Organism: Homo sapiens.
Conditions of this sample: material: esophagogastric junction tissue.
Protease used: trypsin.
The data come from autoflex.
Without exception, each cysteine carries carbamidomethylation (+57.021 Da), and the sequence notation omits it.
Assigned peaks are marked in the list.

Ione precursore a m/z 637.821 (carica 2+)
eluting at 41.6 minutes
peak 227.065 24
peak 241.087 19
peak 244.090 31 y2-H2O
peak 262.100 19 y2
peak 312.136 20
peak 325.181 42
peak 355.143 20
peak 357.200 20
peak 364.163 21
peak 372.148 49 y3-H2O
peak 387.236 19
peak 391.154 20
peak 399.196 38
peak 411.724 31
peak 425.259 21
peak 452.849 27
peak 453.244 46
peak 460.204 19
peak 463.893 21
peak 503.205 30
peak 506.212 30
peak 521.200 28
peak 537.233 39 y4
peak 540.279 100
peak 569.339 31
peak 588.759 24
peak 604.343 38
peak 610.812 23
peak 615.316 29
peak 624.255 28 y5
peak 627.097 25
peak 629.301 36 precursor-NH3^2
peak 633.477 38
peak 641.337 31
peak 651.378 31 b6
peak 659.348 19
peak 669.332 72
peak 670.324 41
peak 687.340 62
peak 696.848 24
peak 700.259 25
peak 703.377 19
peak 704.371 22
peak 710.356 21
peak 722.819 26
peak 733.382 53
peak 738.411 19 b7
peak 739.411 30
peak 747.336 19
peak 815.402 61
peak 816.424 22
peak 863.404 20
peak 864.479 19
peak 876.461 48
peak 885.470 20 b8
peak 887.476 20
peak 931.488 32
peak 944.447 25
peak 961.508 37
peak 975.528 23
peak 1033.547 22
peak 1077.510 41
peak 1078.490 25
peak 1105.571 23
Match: VVPLNQSFQEN (70%)
Observed mass: 1273.627 Da